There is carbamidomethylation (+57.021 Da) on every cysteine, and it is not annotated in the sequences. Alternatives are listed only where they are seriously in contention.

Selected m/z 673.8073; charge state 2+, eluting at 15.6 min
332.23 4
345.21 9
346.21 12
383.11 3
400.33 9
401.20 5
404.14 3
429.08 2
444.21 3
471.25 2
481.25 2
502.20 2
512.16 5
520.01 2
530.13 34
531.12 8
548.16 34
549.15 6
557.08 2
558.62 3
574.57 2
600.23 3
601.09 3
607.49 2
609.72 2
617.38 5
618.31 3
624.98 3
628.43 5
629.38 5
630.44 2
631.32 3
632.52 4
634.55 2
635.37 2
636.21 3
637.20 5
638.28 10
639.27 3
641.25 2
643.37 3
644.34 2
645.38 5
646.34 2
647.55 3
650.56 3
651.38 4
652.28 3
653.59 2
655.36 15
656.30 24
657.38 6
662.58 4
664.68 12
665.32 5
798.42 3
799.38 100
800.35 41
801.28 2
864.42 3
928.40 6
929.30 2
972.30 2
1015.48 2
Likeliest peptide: TEDDSSLPPGSNK [85%]
Theoretical neutral mass: 1345.5998 Da
Precursor mass error: +0.2 ppm
Share of listed intensity explained: 54%
Bonds covered: 3 of 12
Protein: Protocadherin beta-1 (Pcdhb1, Q91Y08)
Residues: 789-801
Measured neutral mass: 1345.600 Da
Order taken from the database: T1-D3, D4-S5, S6-P8, P9-K13
Peak annotations: b3 (346.21); y8^2+ (400.33); y5 (502.20); b5-H2O (530.13); b5-H2O iso1 (531.12); b5 (548.16); b5 iso1 (549.15); prec-H2O^2+ (664.68); y8 (799.38); y8 iso1 (800.35)

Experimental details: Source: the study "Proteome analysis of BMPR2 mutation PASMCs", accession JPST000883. The biological material was derived from Mus musculus. Sample conditions: material: pulmonary artery smooth muscle cells; treatment: hypoxia. Proteins were digested with trypsin. For these measurements the instrument was Orbitrap Fusion ETD. Fragments were measured at unit resolution, so match them within 0.5 m/z.